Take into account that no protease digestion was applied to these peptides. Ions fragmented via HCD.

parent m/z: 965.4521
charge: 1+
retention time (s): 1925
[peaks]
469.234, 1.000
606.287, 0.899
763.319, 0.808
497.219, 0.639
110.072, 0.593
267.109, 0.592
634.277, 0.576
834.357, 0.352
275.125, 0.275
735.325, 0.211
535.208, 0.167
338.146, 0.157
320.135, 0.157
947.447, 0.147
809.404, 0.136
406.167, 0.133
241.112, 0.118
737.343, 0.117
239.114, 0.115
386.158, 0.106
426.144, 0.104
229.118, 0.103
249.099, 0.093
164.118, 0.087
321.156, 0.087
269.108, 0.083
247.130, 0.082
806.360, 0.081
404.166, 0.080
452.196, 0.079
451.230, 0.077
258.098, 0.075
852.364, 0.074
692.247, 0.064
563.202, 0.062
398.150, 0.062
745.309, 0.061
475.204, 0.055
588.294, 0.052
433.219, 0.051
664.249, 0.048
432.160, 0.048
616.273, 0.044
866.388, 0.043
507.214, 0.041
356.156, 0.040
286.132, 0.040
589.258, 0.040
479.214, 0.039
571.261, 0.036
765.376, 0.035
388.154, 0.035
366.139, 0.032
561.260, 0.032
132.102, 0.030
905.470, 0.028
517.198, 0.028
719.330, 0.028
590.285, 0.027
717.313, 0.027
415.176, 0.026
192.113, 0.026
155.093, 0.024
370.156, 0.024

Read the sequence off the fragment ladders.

The neutral mass calculated from the precursor m/z 965.4521 and charge 1+ is 964.445 Da.

Beginning at water plus a proton (19.018), read the y ions from the C-terminus:
y1 132.102: +113.084 = L/I
y ion 737.343: +605.241 = a gap, left open
y ion 866.388: +129.045 = E
MH+ exceeds the last y ion by 99.06, corresponding to V

b ladder, read from the N-terminal end, beginning with a proton (1.007):
b2 229.118: +228.111 = a mass that would fit D + L/I, or E + V, or M + P
b4 497.219: +268.101 = a mass that would fit H + M
b5 634.277: +137.058 = H
b6 763.319: +129.042 = E
b7 834.357: +71.038 = A
Delta mass, final b ion to full peptide (MH+ minus water): 113.08 = L/I

From these steps alone: VE[268.101 Da]HEAL. L stands for leucine or isoleucine, which have the same mass.

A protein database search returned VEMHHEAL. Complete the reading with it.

MH weighs 268.099, for the gap of 268.101.
The whole peptide comes to 964.444 Da, against 964.445 measured.

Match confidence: high, 99%
What each peak is:
  110.07 imm(H)
  132.10 y1
  229.12 b2
  239.11 internal HE-CO
  241.11 internal MH-CO
  247.13 internal HH-CO
  249.10 internal HE-H2O
  267.11 internal HE
  269.11 internal MH
  275.13 internal HH
  320.14 internal HEA-H2O
  338.15 internal HEA
  386.16 internal HHE-H2O
  398.15 internal EMH
  404.17 internal HHE
  406.17 internal MHH
  451.23 y4-H2O
  475.20 internal HHEA
  497.22 b4
  535.21 internal EMHH
  588.29 y5-H2O
  634.28 b5
  719.33 y6-H2O
  735.33 a6
  737.34 y6
  745.31 b6-H2O
  763.32 b6
  806.36 a7
  834.36 b7
  866.39 y7
  947.45 p-H2O